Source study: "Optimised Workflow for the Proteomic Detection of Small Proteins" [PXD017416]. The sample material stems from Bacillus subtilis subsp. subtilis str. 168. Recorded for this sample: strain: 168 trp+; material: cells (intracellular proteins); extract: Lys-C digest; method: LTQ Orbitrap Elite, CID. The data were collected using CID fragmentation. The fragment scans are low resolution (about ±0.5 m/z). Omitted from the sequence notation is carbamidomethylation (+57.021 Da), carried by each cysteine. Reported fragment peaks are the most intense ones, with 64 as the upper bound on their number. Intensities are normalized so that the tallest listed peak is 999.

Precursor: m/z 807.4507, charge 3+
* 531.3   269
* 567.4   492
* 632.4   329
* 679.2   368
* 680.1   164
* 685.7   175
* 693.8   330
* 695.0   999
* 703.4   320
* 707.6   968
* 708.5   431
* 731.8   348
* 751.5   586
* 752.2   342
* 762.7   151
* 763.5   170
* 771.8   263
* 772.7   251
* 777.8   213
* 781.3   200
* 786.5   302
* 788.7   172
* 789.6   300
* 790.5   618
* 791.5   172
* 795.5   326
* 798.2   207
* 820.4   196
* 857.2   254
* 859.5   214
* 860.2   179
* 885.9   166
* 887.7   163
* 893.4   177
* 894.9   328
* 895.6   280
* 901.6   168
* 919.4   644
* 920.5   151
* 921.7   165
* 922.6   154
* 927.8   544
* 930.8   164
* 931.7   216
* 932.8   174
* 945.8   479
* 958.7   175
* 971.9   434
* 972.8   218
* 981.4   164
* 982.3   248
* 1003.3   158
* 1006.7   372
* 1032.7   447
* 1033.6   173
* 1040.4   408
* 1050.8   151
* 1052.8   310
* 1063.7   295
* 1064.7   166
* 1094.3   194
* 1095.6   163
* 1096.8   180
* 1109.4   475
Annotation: none
Peptide: no reliable match
Precursor neutral mass: 2419.330 Da